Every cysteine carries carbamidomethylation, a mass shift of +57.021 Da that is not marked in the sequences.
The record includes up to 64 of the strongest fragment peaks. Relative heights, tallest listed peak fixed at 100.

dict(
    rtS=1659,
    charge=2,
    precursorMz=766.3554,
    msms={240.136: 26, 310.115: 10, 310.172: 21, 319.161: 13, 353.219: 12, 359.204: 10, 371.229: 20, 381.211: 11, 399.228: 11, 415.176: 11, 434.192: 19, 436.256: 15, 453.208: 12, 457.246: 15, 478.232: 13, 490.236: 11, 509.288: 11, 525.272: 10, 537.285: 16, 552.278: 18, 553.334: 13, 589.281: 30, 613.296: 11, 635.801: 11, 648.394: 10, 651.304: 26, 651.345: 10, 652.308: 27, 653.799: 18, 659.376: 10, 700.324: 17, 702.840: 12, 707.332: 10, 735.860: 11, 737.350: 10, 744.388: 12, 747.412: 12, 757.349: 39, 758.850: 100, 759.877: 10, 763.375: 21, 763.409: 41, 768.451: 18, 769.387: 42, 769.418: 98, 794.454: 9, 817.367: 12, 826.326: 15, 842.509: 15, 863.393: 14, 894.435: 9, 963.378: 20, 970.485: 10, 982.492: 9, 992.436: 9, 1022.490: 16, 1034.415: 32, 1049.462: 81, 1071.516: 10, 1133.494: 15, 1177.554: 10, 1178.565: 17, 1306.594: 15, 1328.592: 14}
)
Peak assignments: 319.161 -> y3 +N[Deamidated]GK, 434.192 -> y4 +D, 826.326 -> y7 +NYD, 963.378 -> y8 +H, 1034.415 -> y9 +A, 1133.494 -> y10 +V, 652.308 -> y12 2+ +GL, 399.228 -> b4, 1328.592 -> b12, 381.211 -> b4-H2O, 371.229 -> a4, 757.349 -> p-H2O 2+
Suggested sequence: EVGLVAHNYDDN[Deamidated]GK - 0.95
PTMs: deamidation on N12; Calculated monoisotopic mass: 1530.6951 Da; Error: +0.8 ppm; Order not fixed by the main ion series: E1-V2, G3-L4, N8-D10, G13-K14

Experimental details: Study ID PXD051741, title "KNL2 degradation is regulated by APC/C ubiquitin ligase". The sample comes from Arabidopsis thaliana. Proteins were subjected to digestion with trypsin. Spectrometer: maXis.